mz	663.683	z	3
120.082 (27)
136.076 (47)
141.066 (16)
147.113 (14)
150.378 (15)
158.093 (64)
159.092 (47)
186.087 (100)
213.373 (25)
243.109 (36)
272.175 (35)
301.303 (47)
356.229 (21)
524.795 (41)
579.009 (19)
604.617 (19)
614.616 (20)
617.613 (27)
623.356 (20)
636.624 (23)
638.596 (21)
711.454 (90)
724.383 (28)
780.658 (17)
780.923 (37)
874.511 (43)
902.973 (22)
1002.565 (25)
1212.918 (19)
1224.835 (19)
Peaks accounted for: Imm-Y (136.076) | a2 (158.093) | Imm-W (159.092) | b2 (186.087) | b3 (243.109) | y2 (272.175) | y6²⁺ (356.229) | y11²⁺ (623.356) | y6 (711.454) | y13²⁺ (724.383) | y14²⁺ (780.923) | y7 (874.511) | y8 (1002.565)
Possible sequences:
  NAGWLSDGSVQYPITKPR 99%
Chemical formula: C89H137N25O27
Calculated mass: 1988.0116 Da
Share of listed intensity explained: 60%
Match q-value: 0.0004
Protein's organism: Homo sapiens
Peptide ends: one end was not made by the enzyme
Residues the ladder does not order: N1-A2, S6-D7, G8-V10, P13-K16, P17-R18

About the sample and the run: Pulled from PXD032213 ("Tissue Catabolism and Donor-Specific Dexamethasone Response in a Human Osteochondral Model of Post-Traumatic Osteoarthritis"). The sample was sourced from Homo sapiens. Sample details: material: articular cartilage; clinical group: normal (Collins grade 0-1); treatment: no treatment; time: 21 days culture; medium: low-glucose phenol red-free DMEM. Digestion protease: trypsin. Acquisition: HCD on Q Exactive HF-X.